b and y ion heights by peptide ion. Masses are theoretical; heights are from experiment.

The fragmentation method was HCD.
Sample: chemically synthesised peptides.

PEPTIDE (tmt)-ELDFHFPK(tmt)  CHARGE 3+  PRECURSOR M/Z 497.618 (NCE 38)
237.168 (8%) (y2++)
359.213 (6%) (b1)
376.276 (25%) (y1)
379.232 (1%) (y4++)
436.229 (10%) (b5++)
473.328 (100%) (y2)
587.324 (71%) (b3)
620.397 (12%) (y3)
734.392 (52%) (b4)
871.451 (3%) (b5)

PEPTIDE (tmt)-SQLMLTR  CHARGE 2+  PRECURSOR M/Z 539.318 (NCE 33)
175.119 (100%) (y1)
276.167 (8%) (y2)
317.202 (15%) (b1)
389.251 (7%) (y3)
445.261 (23%) (b2)
520.291 (8%) (y4)
558.345 (61%) (b3)
633.375 (11%) (y5)
689.385 (77%) (b4)
761.434 (12%) (y6)
802.469 (52%) (b5)
903.517 (29%) (b6)

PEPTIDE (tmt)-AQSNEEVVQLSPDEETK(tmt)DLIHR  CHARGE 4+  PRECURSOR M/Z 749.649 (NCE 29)
175.119 (12%) (y1)
301.207 (4%) (b1)
312.178 (5%) (y2)
425.262 (2%) (y3)
429.266 (11%) (b2)
505.819 (1%) (y6++)
516.298 (6%) (b3)
527.953 (6%) (y11+++)
538.346 (19%) (y4)
556.343 (4%) (y7++)
556.963 (2%) (y12+++)
620.864 (4%) (y8++)
630.341 (16%) (b4)
653.373 (3%) (y5)
685.385 (24%) (y9++)
742.899 (8%) (y10++)
759.383 (31%) (b5)
791.425 (77%) (y11++)
834.941 (93%) (y12++)
888.426 (100%) (b6)
891.483 (62%) (y13++)
955.513 (36%) (y14++)
987.494 (73%) (b7)
1005.047 (35%) (y15++)
1054.581 (7%) (y16++)
1086.563 (23%) (b8)
1111.678 (2%) (y7)
1214.621 (8%) (b9)
1327.706 (2%) (b10)
1369.764 (1%) (y9)
1414.738 (1%) (b11)
1511.790 (2%) (b12)
1581.843 (4%) (y11)
1668.875 (1%) (y12)

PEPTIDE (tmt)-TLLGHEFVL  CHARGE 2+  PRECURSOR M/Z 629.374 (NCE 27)
231.170 (2%) (y2)
376.237 (11%) (b5++)
378.239 (1%) (y3)
440.758 (68%) (b6++)
444.302 (1%) (b2)
507.281 (1%) (y4)
514.292 (100%) (b7++)
557.386 (3%) (b3)
563.827 (67%) (b8++)
614.407 (5%) (b4)
751.466 (6%) (b5)
880.509 (5%) (b6)

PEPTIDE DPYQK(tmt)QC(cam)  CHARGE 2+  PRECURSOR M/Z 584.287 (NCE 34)
179.048 (96%) (y1)
213.087 (69%) (b2)
307.107 (11%) (y2)
376.150 (29%) (b3)
431.237 (22%) (b5++)
495.266 (18%) (b6++)
526.773 (39%) (y6++)
664.365 (100%) (y3)
792.424 (91%) (y4)
955.487 (52%) (y5)

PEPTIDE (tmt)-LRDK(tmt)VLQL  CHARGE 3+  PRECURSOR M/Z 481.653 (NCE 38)
132.102 (62%) (y1)
250.181 (31%) (b2++)
260.160 (50%) (y2)
307.695 (100%) (b3++)
343.254 (31%) (b1)
373.245 (6%) (y3)
472.313 (12%) (y4)
472.803 (12%) (y6++)
486.324 (25%) (b4++)
535.858 (50%) (b5++)
550.853 (25%) (y7++)
592.400 (81%) (b6++)
614.382 (31%) (b3)
656.429 (25%) (b7++)
829.571 (19%) (y5)
944.598 (6%) (y6)

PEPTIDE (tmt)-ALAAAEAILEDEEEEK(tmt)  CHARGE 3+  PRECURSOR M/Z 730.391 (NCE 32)
301.207 (1%) (b1)
376.276 (43%) (y1)
485.328 (6%) (b3)
505.318 (40%) (y2)
556.366 (15%) (b4)
625.303 (2%) (y8++)
627.403 (20%) (b5)
634.361 (38%) (y3)
756.445 (36%) (b6)
763.404 (31%) (y4)
827.482 (100%) (b7)
892.446 (16%) (y5)
940.567 (49%) (b8)
1007.473 (32%) (y6)
1053.651 (11%) (b9)
1136.516 (29%) (y7)
1182.693 (5%) (b10)
1249.600 (14%) (y8)
1297.720 (3%) (b11)
1362.684 (1%) (y9)
1426.763 (1%) (b12)

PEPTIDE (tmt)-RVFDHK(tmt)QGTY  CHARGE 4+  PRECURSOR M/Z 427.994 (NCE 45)
182.081 (24%) (y1)
193.639 (15%) (b1++)
243.174 (4%) (b2++)
283.129 (3%) (y2)
295.503 (6%) (b5+++)
316.708 (6%) (b3++)
374.221 (100%) (b4++)
386.271 (6%) (b1)
414.589 (6%) (b6+++)
442.751 (7%) (b5++)
457.275 (2%) (b7+++)
632.408 (2%) (b3)
747.435 (6%) (b4)
884.494 (2%) (b5)

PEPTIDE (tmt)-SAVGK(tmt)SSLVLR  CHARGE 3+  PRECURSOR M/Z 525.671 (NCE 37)
175.119 (66%) (y1)
288.203 (5%) (y2)
317.202 (9%) (b1)
387.271 (3%) (y3)
388.239 (14%) (b2)
451.297 (9%) (b5++)
487.308 (10%) (b3)
494.813 (8%) (b6++)
500.355 (2%) (y4)
538.329 (53%) (b7++)
544.329 (4%) (b4)
544.853 (15%) (y8++)
587.388 (5%) (y5)
594.387 (17%) (y9++)
594.871 (100%) (b8++)
629.906 (19%) (y10++)
644.405 (72%) (b9++)
674.420 (15%) (y6)
700.948 (41%) (b10++)
1088.699 (7%) (y8)
1188.735 (6%) (b8)
1258.804 (3%) (y10)

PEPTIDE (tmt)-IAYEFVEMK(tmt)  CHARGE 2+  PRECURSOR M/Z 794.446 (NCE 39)
343.254 (100%) (b1)
376.276 (57%) (y1)
414.291 (81%) (b2)
507.316 (53%) (y2)
577.355 (34%) (b3)
636.359 (39%) (y3)
706.397 (60%) (b4)
735.427 (25%) (y4)
853.466 (39%) (b5)
882.496 (25%) (y5)
952.534 (20%) (b6)
1011.538 (13%) (y6)
1081.577 (19%) (b7)
1174.602 (11%) (y7)
1212.617 (4%) (b8)
1245.639 (18%) (y8)

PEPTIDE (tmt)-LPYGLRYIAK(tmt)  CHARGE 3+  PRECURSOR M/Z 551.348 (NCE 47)
343.254 (100%) (b1)
376.276 (38%) (y1)
440.307 (8%) (b2)
447.313 (65%) (y2)
465.292 (8%) (b6++)
496.826 (1%) (y6++)
525.337 (2%) (y7++)
546.824 (1%) (b7++)
560.397 (26%) (y3)
603.370 (16%) (b3)
606.869 (3%) (y8++)
655.395 (20%) (y9++)
660.392 (38%) (b4)
723.460 (20%) (y4)
773.476 (7%) (b5)
1092.640 (1%) (b7)
1309.783 (2%) (y9)

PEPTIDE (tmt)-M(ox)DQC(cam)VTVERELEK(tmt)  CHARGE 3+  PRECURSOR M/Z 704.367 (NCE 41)
374.226 (72%) (y4++)
376.276 (100%) (y1)
377.206 (5%) (b1)
452.277 (43%) (y5++)
492.233 (12%) (b2)
505.318 (63%) (y2)
516.798 (7%) (y6++)
566.332 (17%) (y7++)
616.856 (13%) (y8++)
618.402 (65%) (y3)
620.291 (12%) (b3)
666.390 (19%) (y9++)
746.406 (21%) (y10++)
747.445 (62%) (y4)
780.322 (10%) (b4)
810.435 (61%) (y11++)
867.948 (28%) (y12++)
1032.589 (6%) (y6)
1232.705 (11%) (y8)